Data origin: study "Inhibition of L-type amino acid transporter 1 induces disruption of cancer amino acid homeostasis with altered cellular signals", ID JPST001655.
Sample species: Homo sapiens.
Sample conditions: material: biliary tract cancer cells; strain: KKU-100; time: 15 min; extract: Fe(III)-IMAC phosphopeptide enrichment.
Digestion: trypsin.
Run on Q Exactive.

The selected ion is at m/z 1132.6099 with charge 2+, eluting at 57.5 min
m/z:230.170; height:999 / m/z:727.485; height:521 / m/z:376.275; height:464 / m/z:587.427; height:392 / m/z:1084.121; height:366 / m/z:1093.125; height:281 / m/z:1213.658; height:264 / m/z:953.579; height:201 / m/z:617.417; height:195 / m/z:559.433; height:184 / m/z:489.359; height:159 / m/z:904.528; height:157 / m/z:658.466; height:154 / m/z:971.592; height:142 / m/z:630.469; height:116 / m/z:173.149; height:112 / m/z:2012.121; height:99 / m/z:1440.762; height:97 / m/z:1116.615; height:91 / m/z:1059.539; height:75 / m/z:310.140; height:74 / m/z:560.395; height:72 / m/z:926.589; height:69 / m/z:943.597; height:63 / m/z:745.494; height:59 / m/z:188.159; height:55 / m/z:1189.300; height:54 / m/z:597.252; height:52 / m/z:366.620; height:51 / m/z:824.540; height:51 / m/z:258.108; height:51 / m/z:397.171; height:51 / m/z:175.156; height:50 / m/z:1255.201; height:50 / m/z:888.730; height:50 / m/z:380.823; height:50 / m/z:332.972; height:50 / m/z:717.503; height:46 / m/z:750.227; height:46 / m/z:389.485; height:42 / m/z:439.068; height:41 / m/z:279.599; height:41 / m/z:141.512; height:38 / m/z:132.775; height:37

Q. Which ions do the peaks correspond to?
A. 376.275 [y1 +K(tmt)]; 489.359 [y2 +L]; 560.395 [y3 +A]; 617.417 [y4 +G]; 904.528 [y7 +SAE]; 1116.615 [y9 +PD]; 1213.658 [y10 +P]; 587.427 [b1 +(tmt)-K(tmt)]; 658.466 [b2 +A]; 727.485 [b3-H3PO4]; 824.540 [b4-H3PO4]; 953.579 [b5-H3PO4]; 559.433 [a1]; 630.469 [a2]; 258.108 [AEG internal]; 310.140 [PPD internal]; 397.171 [PPDS internal]; 597.252 [PPDSAE internal]; 230.170 [cleaved tag]

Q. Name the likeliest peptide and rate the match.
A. (tmt)-K(tmt)AS(ph)PEPPDSAEGALK(tmt) [high, 99%]

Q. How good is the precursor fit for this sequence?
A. Error in ppm: -0.8 (calculated m/z 1132.6108).

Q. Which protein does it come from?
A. Probable E3 ubiquitin-protein ligase IRF2BPL (IRF2BPL, Q9H1B7), residues 545 to 559.

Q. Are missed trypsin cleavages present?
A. The peptide has 1, after K1.

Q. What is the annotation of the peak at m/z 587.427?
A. Ion b1 is the peak at m/z 587.427: the first residue (K), charge 1+.